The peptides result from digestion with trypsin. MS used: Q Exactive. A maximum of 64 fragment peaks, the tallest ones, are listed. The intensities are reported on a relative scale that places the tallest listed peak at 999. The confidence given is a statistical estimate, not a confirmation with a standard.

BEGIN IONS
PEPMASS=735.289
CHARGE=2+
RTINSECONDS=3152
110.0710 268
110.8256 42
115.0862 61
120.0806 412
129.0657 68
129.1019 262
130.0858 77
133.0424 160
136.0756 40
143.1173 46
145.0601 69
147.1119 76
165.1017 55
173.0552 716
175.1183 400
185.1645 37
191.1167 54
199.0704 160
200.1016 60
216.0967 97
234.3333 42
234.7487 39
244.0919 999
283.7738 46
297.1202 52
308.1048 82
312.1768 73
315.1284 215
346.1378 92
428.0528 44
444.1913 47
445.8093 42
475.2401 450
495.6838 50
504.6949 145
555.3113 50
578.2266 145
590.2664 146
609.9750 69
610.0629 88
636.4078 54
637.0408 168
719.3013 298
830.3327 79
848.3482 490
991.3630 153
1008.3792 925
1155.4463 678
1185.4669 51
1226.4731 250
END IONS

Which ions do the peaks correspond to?
175.12 y1 +R, 312.18 y2 +H, 475.24 y3 +Y, 590.27 y4 +D, 719.30 y5 +E, 848.35 y6 +E, 1008.38 y7 +C(+57.02), 504.69 y7 2+, 1155.45 y8 +F, 578.23 y8 2+, 1226.47 y9 +A, 173.06 b2 +DG, 244.09 b3 +A, 315.13 b4 +A, 830.33 y6-H2O, 495.68 y7-H2O 2+, 297.12 b4-H2O, 145.06 a2, 216.10 a3, 129.07 GA internal, 200.10 GAA internal, 308.10 FC(+57.02) internal, 110.07 immonium H, 120.08 immonium F, 133.04 immonium C(cam), 136.08 immonium Y

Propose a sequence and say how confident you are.
DGAAFC(+57.02)EEDYHR
Estimated confidence: firm

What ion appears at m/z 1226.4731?
Identity of m/z 1226.4731: y9 - the last 9 residues (AFCEEDYHR), charge 1+.

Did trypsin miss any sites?
None present.